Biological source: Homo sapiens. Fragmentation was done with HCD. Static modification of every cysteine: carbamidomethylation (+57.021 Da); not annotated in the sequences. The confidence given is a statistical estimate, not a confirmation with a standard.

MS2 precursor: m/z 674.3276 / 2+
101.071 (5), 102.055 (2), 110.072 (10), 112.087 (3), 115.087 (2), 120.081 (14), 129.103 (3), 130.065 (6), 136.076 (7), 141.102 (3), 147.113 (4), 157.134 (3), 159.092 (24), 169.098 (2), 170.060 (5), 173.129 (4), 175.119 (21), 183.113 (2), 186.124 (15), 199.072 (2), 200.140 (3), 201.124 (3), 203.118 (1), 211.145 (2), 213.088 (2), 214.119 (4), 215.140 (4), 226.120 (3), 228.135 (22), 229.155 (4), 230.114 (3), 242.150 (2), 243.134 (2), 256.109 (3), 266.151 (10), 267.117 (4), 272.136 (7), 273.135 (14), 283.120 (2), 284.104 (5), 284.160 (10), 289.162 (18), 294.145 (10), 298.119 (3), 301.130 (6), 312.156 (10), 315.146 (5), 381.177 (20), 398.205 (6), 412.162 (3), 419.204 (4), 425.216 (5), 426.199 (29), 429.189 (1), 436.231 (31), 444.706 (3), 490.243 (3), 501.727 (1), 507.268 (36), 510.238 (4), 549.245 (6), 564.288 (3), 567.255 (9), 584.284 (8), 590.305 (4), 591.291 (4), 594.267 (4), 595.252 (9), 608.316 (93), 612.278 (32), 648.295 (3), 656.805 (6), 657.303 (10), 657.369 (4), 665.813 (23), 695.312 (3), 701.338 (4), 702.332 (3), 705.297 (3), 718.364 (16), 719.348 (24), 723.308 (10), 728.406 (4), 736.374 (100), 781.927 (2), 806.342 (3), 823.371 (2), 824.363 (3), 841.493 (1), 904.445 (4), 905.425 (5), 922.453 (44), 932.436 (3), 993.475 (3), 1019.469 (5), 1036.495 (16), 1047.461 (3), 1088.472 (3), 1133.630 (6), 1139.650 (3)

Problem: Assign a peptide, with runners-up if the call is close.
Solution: [Gln->pyro-Glu]-QSINWQTAFNR
Est. probability: 99%

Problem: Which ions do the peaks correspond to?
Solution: 101.071 -> imm Q, 112.087 -> imm R-NH3, 120.081 -> imm F, 159.092 -> imm W, 173.129 -> int SI-CO, 175.119 -> y1, 183.113 -> int SI-H2O, 199.072 -> b2, 200.140 -> int IN-CO, 201.124 -> int SI, 228.135 -> int IN, 230.114 -> int QT, 272.136 -> y2-NH3, 273.135 -> int NW-CO, 284.160 -> a3, 289.162 -> y2, 294.145 -> b3-H2O, 301.130 -> int NW, 312.156 -> b3, 315.146 -> int WQ, 398.205 -> a4, 419.204 -> y3-NH3, 426.199 -> b4, 429.189 -> int NWQ, 436.231 -> y3, 490.243 -> y4-NH3, 507.268 -> y4, 510.238 -> y8-NH3(2+), 584.284 -> a5, 590.305 -> y5-H2O, 591.291 -> y5-NH3, 594.267 -> b5-H2O, 595.252 -> b5-NH3, 608.316 -> y5, 612.278 -> b5, 665.813 -> precursor-NH3(2+), 718.364 -> y6-H2O, 719.348 -> y6-NH3, 723.308 -> b6-NH3, 736.374 -> y6, 823.371 -> b7-H2O, 824.363 -> b7-NH3, 904.445 -> y7-H2O, 905.425 -> y7-NH3, 922.453 -> y7, 1019.469 -> y8-NH3, 1036.495 -> y8

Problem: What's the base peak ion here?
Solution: That's y6 at m/z 736.374, in other words the last 6 residues (QTAFNR), charge 1+.

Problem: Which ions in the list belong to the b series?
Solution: b2, b3, b4 and b5.

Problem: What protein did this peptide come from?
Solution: Protein-glutamine gamma-glutamyltransferase E (TGM3, Q08188), residues 7 to 17.